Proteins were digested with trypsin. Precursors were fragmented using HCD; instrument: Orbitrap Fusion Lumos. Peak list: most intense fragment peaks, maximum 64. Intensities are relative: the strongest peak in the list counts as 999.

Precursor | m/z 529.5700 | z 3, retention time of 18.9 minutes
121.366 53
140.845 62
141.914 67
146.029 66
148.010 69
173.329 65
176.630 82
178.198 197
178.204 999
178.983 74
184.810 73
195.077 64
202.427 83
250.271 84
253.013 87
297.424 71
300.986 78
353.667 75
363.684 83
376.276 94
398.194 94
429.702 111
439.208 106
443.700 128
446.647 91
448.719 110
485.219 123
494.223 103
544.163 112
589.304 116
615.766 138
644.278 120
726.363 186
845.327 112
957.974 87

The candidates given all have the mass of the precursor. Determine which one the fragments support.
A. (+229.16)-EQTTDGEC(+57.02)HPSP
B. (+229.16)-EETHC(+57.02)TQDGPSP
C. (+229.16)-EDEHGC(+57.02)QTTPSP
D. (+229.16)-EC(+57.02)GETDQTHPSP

B fits best. b and y ions matched: 1 for A, 7 for B, 1 for C and 1 for D.

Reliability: 99%
Ion assignments: 363.684 b4++, 443.700 b5++, 485.219 b6-H2O++, 494.223 b6++, 589.304 b3+, 615.766 b8++, 644.278 b9++, 726.363 b4+